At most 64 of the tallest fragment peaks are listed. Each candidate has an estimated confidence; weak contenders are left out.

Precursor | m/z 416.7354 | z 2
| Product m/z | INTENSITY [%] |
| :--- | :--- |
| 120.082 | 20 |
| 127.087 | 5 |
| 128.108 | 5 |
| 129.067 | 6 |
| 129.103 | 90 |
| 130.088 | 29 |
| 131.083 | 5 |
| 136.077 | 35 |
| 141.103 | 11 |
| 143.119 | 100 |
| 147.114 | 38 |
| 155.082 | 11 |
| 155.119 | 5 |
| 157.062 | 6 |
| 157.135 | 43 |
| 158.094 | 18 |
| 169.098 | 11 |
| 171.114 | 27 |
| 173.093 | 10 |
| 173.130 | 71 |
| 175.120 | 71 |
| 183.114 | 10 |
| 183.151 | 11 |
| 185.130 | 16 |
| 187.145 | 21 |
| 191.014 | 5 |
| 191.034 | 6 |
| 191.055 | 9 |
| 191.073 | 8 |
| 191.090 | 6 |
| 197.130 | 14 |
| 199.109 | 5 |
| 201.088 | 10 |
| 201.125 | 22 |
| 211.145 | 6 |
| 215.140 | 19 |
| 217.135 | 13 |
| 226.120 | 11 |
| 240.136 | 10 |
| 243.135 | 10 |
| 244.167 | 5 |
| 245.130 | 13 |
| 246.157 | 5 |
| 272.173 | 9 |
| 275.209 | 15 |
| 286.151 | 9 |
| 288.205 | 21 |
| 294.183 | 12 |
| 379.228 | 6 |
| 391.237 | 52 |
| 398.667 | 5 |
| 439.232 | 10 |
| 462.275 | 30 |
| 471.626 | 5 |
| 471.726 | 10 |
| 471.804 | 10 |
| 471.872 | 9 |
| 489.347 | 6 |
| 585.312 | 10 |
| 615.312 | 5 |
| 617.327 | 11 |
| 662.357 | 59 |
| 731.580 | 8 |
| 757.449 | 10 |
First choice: AVAEAPFK [secure]
Molecular formula: C39H61N9O11
Monoisotopic mass: 831.4491 Da
Share of listed intensity explained: 39%
From protein: Structure-specific endonuclease subunit EME1 (EME1, Q96AY2)
Location: 442-449
Protein's organism: Homo sapiens
Measured neutral mass: 831.456 Da
Order taken from the database: A1-V2, A3-E4
Matched peaks:
| m/z | ion |
|---|---|
| 120.08 | Imm-F |
| 129.10 | y1-H2O |
| 130.09 | y1-NH3 |
| 143.12 | a2 |
| 147.11 | y1 |
| 171.11 | b2 |
| 294.18 | y2 |
| 391.24 | y3 |
| 462.28 | y4 |
| 662.36 | y6 |

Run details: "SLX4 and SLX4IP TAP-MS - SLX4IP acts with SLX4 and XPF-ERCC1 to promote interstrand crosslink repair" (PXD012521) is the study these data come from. Sample origin: Homo sapiens. Experimental condition: strain: HEK293T; material: cells; treatment: untreated; extract: tandem affinity purification (streptavidin and S-protein beads). Digest: trypsin. Fragmentation by HCD; spectra measured on Q Exactive.